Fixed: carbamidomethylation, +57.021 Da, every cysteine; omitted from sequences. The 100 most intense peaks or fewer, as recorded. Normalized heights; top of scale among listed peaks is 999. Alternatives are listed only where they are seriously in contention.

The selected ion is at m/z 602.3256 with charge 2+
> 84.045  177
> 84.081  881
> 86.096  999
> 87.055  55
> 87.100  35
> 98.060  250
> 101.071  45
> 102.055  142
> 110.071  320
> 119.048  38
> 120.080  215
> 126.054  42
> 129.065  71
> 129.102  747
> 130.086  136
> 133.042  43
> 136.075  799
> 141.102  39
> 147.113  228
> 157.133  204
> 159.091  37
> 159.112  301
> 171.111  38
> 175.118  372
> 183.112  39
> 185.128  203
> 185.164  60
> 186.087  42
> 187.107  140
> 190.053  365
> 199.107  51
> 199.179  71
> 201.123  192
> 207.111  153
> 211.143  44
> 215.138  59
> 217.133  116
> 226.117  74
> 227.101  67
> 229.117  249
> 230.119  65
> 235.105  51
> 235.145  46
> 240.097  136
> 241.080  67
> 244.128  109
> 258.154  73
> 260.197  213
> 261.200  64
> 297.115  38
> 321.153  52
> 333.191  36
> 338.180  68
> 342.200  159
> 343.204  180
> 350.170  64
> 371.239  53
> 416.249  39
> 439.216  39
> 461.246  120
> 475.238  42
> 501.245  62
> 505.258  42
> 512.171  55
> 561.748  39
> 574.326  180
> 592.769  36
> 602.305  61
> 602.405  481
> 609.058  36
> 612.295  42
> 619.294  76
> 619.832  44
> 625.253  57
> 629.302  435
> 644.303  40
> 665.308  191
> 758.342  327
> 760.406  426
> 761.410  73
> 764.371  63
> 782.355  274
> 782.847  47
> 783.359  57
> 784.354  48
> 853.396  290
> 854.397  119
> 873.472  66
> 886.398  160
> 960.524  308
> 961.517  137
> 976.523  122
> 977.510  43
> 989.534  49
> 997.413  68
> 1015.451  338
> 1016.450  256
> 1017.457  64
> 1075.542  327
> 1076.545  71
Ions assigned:
m/z 175.118: y1
m/z 333.191: y3
m/z 461.246: y4
m/z 574.326: y5
m/z 760.406: y6
m/z 960.524: y8
m/z 1075.542: y9
m/z 244.128: b2
m/z 226.117: b2-H2O
m/z 227.101: b2-NH3
m/z 84.045: immonium Q-NH3
m/z 84.081: immonium K-NH3
m/z 86.096: immonium L/I
m/z 101.071: immonium Q
m/z 159.091: immonium W
m/z 87.100: immonium L/I+i
m/z 761.410: y6+i
m/z 1076.545: y9+i
Match: KDSIWIQTGR
P(correct): 99%
Runners-up: n/a
Modifications: none
Calculated mass: 1202.6408 Da
Share of listed intensity explained: 28%
Residues whose order the peaks leave open: S3-I4, T8-G9

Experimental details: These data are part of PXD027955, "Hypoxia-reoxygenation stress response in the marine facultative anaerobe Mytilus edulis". The specimen is from Mytilus edulis. The sample: material: digestive gland mitochondria; extract: phosphoprotein enrichment; treatment: normoxic control. Protease: trypsin. The instrument was Q Exactive.